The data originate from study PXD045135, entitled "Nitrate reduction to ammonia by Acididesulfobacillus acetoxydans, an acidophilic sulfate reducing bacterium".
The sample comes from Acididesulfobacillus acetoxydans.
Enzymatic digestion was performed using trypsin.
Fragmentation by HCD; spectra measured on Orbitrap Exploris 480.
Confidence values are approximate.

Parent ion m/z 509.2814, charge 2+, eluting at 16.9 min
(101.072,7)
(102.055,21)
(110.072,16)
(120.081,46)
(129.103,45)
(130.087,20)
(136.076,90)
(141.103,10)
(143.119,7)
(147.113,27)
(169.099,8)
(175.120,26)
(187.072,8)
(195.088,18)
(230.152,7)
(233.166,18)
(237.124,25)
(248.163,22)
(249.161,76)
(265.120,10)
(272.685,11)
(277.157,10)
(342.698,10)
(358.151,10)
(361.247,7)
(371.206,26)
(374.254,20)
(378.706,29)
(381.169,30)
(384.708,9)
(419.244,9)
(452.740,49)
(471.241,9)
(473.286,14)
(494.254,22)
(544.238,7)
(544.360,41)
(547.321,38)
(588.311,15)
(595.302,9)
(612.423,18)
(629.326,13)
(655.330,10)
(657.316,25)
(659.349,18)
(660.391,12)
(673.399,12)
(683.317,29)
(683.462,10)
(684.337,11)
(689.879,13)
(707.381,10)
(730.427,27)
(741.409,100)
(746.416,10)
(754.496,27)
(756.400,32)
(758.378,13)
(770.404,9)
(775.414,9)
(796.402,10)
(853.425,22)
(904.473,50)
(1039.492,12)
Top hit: LYGHWITK
Certainty: 0.99
Molecular formula: C50H72N12O11; Precursor mass error: +3.8 ppm; Matched intensity: 53%; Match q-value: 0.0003; Taxon: Acididesulfobacillus acetoxydans; Precursor neutral mass: 1016.548 Da
Fragment matches:
* 110.072 = immonium H
* 129.103 = y1-H2O
* 130.087 = y1-NH3
* 136.076 = immonium Y
* 147.113 = y1
* 195.088 = internal GH
* 230.152 = y2-H2O
* 248.163 = y2
* 249.161 = a2
* 277.157 = b2
* 342.698 = y5(2+)
* 358.151 = internal YGH
* 361.247 = y3
* 371.206 = y6(2+)
* 381.169 = internal GHW
* 452.740 = y7(2+)
* 471.241 = b4
* 494.254 = internal GHWI
* 544.238 = internal YGHW
* 547.321 = y4
* 629.326 = a5
* 657.316 = b5
* 741.409 = y6
* 770.404 = b6
* 904.473 = y7
Probable co-eluting peptide: FSRYELGEGLAKR, charge 3, m/z 509.28; its peaks: y1 175.120, y3 374.254, y5 544.360, y6 673.399, b5 683.317, y7 730.427, b6 796.402, b7 853.425, b9 1039.492